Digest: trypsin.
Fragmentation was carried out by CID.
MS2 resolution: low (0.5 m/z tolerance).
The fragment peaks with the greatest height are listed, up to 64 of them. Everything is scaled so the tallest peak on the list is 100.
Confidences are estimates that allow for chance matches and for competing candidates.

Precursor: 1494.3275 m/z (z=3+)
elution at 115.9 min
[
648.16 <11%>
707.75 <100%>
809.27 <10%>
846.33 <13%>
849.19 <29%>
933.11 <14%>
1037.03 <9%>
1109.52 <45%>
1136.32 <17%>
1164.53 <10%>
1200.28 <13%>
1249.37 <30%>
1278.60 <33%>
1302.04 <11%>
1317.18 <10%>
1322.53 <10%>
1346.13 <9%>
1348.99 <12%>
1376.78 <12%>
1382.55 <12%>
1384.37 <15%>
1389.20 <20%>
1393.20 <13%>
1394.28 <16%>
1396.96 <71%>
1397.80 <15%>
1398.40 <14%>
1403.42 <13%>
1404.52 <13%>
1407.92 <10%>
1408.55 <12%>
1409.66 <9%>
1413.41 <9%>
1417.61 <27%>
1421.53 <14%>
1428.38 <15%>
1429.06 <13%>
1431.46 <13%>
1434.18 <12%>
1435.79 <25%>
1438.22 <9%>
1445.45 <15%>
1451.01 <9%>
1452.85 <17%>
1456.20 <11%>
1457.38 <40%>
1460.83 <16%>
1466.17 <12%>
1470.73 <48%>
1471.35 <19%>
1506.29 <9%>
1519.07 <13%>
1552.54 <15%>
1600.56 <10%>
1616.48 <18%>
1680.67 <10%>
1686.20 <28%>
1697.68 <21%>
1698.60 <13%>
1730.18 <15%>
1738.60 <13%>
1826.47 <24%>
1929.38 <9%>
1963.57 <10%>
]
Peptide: [Acetyl]-ADEEEYEEVIEYYTEETVYEEVPGETITEVYETTTTR [0.90]
Modified residues: acetylation on the N-terminus | Elemental formula: C196H286N40O80 | Calculated mass: 4479.9541 Da | Explained intensity: 34% | Backbone bonds with an ion: 11 of 36 | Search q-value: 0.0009
Identified fragments:
[
648.16 <11%> = none
707.75 <100%> = y12^2+
809.27 <10%> = none
846.33 <13%> = none
849.19 <29%> = none
933.11 <14%> = none
1037.03 <9%> = none
1109.52 <45%> = y19^2+
1136.32 <17%> = b9
1164.53 <10%> = none
1200.28 <13%> = y10
1249.37 <30%> = b10
1278.60 <33%> = b20^2+
1302.04 <11%> = none
1317.18 <10%> = none
1322.53 <10%> = none
1346.13 <9%> = none
1348.99 <12%> = none
1376.78 <12%> = none
1382.55 <12%> = none
1384.37 <15%> = none
1389.20 <20%> = y24^2+
1393.20 <13%> = none
1394.28 <16%> = none
1396.96 <71%> = none
1397.80 <15%> = none
1398.40 <14%> = none
1403.42 <13%> = none
1404.52 <13%> = none
1407.92 <10%> = none
1408.55 <12%> = none
1409.66 <9%> = none
1413.41 <9%> = none
1417.61 <27%> = none
1421.53 <14%> = none
1428.38 <15%> = none
1429.06 <13%> = none
1431.46 <13%> = none
1434.18 <12%> = none
1435.79 <25%> = none
1438.22 <9%> = none
1445.45 <15%> = none
1451.01 <9%> = none
1452.85 <17%> = none
1456.20 <11%> = none
1457.38 <40%> = none
1460.83 <16%> = none
1466.17 <12%> = none
1470.73 <48%> = y25^2+
1471.35 <19%> = none
1506.29 <9%> = none
1519.07 <13%> = none
1552.54 <15%> = y26^2+
1600.56 <10%> = y14
1616.48 <18%> = y27^2+
1680.67 <10%> = y15-NH3
1686.20 <28%> = none
1697.68 <21%> = y15
1698.60 <13%> = y15 iso1
1730.18 <15%> = none
1738.60 <13%> = none
1826.47 <24%> = none
1929.38 <9%> = none
1963.57 <10%> = none
]